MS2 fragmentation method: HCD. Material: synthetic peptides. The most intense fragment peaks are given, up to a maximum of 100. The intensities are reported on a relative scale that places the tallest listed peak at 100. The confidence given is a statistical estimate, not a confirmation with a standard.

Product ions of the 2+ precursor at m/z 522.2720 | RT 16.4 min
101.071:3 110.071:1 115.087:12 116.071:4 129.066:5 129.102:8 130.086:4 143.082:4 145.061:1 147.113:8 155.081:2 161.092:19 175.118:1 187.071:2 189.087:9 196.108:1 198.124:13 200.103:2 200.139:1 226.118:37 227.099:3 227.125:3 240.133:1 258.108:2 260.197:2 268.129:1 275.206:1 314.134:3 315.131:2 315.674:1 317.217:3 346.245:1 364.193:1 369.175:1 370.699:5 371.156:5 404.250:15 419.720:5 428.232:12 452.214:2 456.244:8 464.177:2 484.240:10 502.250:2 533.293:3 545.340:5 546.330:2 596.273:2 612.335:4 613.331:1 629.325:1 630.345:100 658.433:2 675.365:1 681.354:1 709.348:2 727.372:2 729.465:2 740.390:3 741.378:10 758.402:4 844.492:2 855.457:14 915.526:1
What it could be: {"TSPQPESGIK": "99%"}
Modified residues: none
Mass error: -0.0 ppm
Matched intensity: 78%
Bonds covered: 8 of 9
Neutral mass: 1042.529 Da
Stretches of unproven order: T1-S2
Labelled peaks: {"immonium Q": 101.071, "y1-H2O+": 129.102, "y1-NH3+": 130.086, "int SG": 145.061, "y1+": 147.113, "a2+": 161.092, "b2+": 189.087, "int PQ-CO": 198.124, "int PQ": 226.118, "y2+": 260.197, "b3-H2O+": 268.129, "int PES": 314.134, "y6++": 315.674, "y3+": 317.217, "y7-H2O++": 370.699, "int PESG": 371.156, "y4+": 404.250, "y8-NH3++": 419.720, "y8++": 428.232, "int PQPE": 452.214, "int PESGI": 484.240, "y5+": 533.293, "y6-H2O+": 612.335, "y6+": 630.345, "y7-H2O+": 740.390, "y7-NH3+": 741.378, "y7+": 758.402, "y8+": 855.457}